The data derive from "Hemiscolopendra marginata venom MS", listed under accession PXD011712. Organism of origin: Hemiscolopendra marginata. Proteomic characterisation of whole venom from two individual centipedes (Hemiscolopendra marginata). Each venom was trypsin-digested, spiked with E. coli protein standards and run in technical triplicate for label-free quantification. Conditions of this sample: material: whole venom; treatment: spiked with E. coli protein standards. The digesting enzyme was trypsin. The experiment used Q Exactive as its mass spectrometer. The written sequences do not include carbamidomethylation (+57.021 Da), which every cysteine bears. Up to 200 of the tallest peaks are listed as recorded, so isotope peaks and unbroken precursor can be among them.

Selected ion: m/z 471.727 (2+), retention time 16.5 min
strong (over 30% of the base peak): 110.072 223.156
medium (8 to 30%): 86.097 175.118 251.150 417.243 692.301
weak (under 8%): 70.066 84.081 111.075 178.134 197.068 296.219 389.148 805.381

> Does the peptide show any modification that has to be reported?
No, none.

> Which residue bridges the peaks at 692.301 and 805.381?
That is a gap of 113.080, so it matches leucine or isoleucine (L/I) (residue mass 113.084).

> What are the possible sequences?
HLCDIER
Confidence in the match: 99%

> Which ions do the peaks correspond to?
y_1 175.118, y_3 417.243, y_5 692.301, y_6 805.381, b_2 251.150, a_2 223.156, internal-LCD 389.148, immonium L/I 86.097, immonium H 110.072, immonium H iso1 111.075